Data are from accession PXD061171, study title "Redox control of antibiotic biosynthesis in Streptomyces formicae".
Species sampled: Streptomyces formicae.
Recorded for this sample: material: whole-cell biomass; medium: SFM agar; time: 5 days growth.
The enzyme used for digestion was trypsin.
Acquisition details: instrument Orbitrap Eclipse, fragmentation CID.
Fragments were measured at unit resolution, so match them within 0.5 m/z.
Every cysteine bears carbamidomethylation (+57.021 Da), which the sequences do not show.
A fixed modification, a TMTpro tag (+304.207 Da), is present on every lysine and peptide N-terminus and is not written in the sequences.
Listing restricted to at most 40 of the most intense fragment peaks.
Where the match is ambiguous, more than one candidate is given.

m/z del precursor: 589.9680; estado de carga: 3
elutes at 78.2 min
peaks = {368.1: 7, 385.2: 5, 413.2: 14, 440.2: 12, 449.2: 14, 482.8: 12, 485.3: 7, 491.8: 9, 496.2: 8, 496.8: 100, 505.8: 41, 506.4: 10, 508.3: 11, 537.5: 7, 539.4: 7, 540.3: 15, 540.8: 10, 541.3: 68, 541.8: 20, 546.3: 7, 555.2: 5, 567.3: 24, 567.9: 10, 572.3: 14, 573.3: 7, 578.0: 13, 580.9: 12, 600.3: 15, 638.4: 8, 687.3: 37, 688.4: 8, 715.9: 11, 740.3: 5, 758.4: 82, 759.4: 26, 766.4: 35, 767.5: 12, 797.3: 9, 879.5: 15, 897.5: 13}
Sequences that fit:
#1 AYVGDSIASDFYR (0.99)
Elemental formula: C74[13C]7H119N17[15N]2O25
Calculated monoisotopic mass: 1766.8800 Da
Share of listed intensity explained: 65%
Marked peaks:
b6-H2O(2+): 440.2
b6(2+): 449.2
y3: 485.3
b7-H2O(2+): 496.8
b7(2+): 505.8
y9(2+): 537.5
b2: 539.4
b8(2+): 541.3
y4: 600.3
b3: 638.4
y5: 687.3
y5 isotope: 688.4
b11(2+): 715.9
y6-H2O: 740.3
y6: 758.4
y6 isotope: 759.4
b12(2+): 797.3
b6-H2O: 879.5
b6: 897.5